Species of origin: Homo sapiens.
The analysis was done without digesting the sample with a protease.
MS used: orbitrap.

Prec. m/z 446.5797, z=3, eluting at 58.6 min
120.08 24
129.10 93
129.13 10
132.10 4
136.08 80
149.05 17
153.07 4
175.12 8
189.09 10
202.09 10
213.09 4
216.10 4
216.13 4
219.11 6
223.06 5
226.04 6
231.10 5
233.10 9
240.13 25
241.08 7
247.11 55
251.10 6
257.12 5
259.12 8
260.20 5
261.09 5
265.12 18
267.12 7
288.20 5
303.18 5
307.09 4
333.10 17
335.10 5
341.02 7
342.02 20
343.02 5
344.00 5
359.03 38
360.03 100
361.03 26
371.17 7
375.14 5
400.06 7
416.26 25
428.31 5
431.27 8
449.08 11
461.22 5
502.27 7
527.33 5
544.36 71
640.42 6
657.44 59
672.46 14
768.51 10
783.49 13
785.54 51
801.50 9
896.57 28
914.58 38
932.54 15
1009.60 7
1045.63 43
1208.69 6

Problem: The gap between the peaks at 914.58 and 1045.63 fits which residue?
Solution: The difference is 131.05, which corresponds to methionine (M), residue mass 131.04.

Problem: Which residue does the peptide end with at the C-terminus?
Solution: L/I, that is, leucine or isoleucine.

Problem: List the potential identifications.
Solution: EYMEKIKQRL
Conf.: confident, 99%

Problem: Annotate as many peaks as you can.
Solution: 136.08: imm(Y), 544.36: y4, 657.44: y5, 785.54: y6, 1045.63: y8, 914.58: y7, 896.57: y7-18, 416.26: y3, 265.12: a2, 768.51: y6-17, 502.27: int(MEKI), 640.42: y5-17, 1208.69: y9, 288.20: y2, 527.33: y4-17, 132.10: y1

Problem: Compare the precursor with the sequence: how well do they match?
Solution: By calculation the m/z is 446.5797, which means an error of 0.0 ppm.

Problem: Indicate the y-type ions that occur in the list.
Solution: y1, y2, y3, y4, y5, y6, y7, y8 and y9.

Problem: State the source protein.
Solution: Histone deacetylase 2 (HDAC2, Q92769), residues 358 to 367.